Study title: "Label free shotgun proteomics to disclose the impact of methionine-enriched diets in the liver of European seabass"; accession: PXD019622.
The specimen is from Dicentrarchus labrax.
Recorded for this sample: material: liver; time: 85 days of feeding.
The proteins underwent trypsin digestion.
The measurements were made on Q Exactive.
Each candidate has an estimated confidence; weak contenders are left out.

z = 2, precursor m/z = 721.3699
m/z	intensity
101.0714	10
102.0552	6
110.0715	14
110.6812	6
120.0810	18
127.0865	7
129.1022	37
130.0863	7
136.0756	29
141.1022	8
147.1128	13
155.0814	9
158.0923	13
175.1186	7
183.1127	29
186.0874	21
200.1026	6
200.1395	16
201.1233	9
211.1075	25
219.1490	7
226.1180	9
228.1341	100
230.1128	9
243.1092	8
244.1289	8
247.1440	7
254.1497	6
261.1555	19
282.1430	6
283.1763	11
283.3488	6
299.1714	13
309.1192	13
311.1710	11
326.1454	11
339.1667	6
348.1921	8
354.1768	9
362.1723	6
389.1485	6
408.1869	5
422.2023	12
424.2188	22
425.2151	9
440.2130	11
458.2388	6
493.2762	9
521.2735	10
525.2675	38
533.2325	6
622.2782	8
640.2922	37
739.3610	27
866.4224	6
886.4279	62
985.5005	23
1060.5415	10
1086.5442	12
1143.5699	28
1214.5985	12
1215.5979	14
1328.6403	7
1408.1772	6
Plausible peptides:
1) LNAGTVFVN(deam)TYNK [near certain]
Elemental formula: C65H100N16O21
Error: +0.2 ppm
Intensity explained: 76%
From protein: formyltetrahydrofolate dehydrogenase (aldh1l1, A0A8C4HCS5)
Taxon: Dicentrarchus labrax
Annotation: 120.08 imm F, 129.10 y1-H2O, 130.09 y1-NH3, 136.08 imm Y, 147.11 y1, 158.09 NA-CO internal, 183.11 TV-H2O internal, 186.09 NA internal, 200.14 a2, 201.12 TV internal, 211.11 b2-NH3, 219.15 VF-CO internal, 228.13 b2, 230.11 AGT internal, 243.11 NAG internal, 244.13 y2-NH3, 247.14 VF internal, 261.16 y2, 282.14 b3-NH3, 299.17 b3, 339.17 b4-NH3, 348.19 TVF internal, 362.17 FVN(deam) internal, 424.22 y3, 440.21 b5-NH3, 525.27 y4, 622.28 y5-H2O, 640.29 y5, 739.36 y6, 886.43 y7, 985.50 y8, 1086.54 y9, 1143.57 y10, 1214.60 y11, 1215.60 y11 isotope, 1328.64 y12